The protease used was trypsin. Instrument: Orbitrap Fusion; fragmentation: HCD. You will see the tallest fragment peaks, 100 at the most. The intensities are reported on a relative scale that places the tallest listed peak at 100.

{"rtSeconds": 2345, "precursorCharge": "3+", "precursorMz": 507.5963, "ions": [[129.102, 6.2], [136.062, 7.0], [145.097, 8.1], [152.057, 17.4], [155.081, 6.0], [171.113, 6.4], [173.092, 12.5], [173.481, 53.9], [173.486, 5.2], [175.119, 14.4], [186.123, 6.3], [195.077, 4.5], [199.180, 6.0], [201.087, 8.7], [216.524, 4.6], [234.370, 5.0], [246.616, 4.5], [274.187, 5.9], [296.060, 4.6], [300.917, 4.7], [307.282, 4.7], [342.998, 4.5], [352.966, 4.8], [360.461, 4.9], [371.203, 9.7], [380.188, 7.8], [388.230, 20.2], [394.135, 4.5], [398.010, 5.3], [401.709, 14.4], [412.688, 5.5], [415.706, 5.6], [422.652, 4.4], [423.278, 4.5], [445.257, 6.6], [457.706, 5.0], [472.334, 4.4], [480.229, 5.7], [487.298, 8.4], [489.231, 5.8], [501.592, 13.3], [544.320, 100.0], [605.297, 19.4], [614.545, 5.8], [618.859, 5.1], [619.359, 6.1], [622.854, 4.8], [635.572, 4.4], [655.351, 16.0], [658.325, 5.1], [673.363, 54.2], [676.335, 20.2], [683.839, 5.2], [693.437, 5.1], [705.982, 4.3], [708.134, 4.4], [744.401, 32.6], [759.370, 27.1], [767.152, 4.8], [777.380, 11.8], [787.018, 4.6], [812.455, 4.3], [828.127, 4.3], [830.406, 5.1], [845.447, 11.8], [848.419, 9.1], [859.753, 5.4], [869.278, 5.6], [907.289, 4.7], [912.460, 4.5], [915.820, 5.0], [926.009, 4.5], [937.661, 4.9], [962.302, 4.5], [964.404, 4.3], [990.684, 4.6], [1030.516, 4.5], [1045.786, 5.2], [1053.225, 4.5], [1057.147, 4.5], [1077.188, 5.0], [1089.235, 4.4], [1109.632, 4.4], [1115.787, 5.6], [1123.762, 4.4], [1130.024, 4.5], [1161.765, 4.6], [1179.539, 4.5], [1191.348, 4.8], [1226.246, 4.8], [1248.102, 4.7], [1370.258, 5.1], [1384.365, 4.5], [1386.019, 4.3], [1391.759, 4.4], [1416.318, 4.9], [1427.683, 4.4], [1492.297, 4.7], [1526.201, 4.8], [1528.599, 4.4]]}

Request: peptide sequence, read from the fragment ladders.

Precursor record: m/z 507.5963 | charge 3+ | neutral mass 1519.767 Da.

From the C-terminus, the y series, with water plus one proton (19.018) as its origin:
y1 175.119: +156.101 = R
y2 274.187: +99.068 = V
y3 388.230: +114.043 = N
y4 487.298: +99.068 = V
y5 544.320: +57.022 = G
y6 673.363: +129.043 = E
y7 744.401: +71.038 = A
y8 845.447: +101.046 = T
Going from the last y ion to the whole peptide (MH+): 675.33 = an open gap

b ions read from the N-terminal end; the starting point is a proton (1.007):
b ion 605.297: +604.290 = an open gap
b ion 676.335: +71.038 = A
b ion 777.380: +101.045 = T
b ion 848.419: +71.039 = A

So far the sequence reads [604.290 Da]ATAEGVNVR, with masses in place of the unread parts.

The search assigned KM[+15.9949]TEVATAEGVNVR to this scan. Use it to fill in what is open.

Gap 604.290 -> KM[+15.9949]TEV (604.289)
Its calculated mass is 1519.766 Da, and the precursor gives 1519.767.

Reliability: very strong, 99%
What each peak is: 145.10 is internal AT-CO, 155.08 is internal AT-H2O, 171.11 is internal VA, 173.09 is internal AT, 175.12 is y1, 201.09 is internal AE, 274.19 is y2, 371.20 is y3-NH3, 380.19 is b7-H2O²⁺, 388.23 is y3, 415.71 is b8-H2O²⁺, 480.23 is b9-H2O²⁺, 487.30 is y4, 489.23 is b9²⁺, 501.59 is p-H2O³⁺, 544.32 is y5, 605.30 is b5, 655.35 is y6-H2O, 658.33 is b6-H2O, 673.36 is y6, 676.34 is b6, 744.40 is y7, 759.37 is b7-H2O, 777.38 is b7, 830.41 is b8-H2O, 845.45 is y8, 848.42 is b8